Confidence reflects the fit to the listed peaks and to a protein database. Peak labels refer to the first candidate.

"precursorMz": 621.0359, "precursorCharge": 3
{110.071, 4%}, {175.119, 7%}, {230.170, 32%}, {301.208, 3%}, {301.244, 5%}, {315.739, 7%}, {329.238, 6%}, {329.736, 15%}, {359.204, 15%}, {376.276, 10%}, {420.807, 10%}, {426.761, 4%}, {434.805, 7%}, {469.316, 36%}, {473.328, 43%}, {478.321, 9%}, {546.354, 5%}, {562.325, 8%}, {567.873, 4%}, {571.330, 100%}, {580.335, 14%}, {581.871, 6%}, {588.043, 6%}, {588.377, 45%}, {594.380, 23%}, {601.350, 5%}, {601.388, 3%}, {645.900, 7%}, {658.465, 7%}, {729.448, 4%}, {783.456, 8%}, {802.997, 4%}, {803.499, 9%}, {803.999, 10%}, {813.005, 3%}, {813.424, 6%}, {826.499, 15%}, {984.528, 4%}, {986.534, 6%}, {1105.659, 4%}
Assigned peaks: 376.276 y1, 473.328 y2, 601.388 y3, 729.448 y5, 826.499 y6, 301.208 b1, 658.465 b2, 329.736 b2^2, 434.805 b4^2, 1105.659 y9-98, 469.316 b5-98^2, 546.354 b7-98^2, 581.871 b8-98^2, 645.900 b9-98^2, 588.377 precursor-98^3, 230.170 tag ion
Suggested sequence: [TMT6plex]-AK[TMT6plex]PLS[Phospho]PGAQPK[TMT6plex], probability 99%
Elemental formula: C73[13C]12H145N17[15N]3O23P; Calculated mass: 1860.0843 Da; Explained intensity: 47%; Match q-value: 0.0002; Organism: Rattus norvegicus; Measured neutral mass: 1860.086 Da

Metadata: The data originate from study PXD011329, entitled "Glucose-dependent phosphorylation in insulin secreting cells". The sample comes from Rattus norvegicus. The proteins underwent trypsin digestion. Instrument = LTQ Orbitrap Elite.